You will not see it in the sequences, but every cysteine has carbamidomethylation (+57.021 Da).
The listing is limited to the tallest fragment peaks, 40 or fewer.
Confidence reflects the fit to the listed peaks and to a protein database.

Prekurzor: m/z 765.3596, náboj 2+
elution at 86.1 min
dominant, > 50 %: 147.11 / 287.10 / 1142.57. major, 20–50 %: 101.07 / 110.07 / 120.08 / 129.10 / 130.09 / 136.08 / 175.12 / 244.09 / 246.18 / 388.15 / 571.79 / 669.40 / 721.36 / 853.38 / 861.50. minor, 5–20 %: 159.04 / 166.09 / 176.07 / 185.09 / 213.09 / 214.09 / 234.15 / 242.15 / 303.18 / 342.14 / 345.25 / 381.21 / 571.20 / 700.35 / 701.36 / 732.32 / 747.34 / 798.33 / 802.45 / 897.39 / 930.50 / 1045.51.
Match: [+43.0058]-DQTPDENDQVVVK - 99%
Modifications: carbamylation on the N-terminus
Share of listed intensity explained: 52%
From protein: Insulin-like growth factor 2 mRNA-binding protein 3 (IGF2BP3, O00425)
Location: 526-538
Order not fixed by the main ion series: E6-V10
Interpreted peaks: y10 (1142.57), y1 (147.11), b2 (287.10), y1-H2O (129.10), y10 2+ (571.79), EN internal (244.09), y1-NH3 (130.09), y2 (246.18), b3 (388.15), imm(Q) (101.07), b1 (159.04), y8 (930.50), y9 (1045.51), y3 (345.25), PD-CO internal (185.09), PDEND internal (571.20), PD internal (213.09)

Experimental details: The sample was obtained from Homo sapiens. Experimental condition: material: cell line; strain: SNU119. The enzyme used for digestion was trypsin. Ion dissociation was performed by HCD.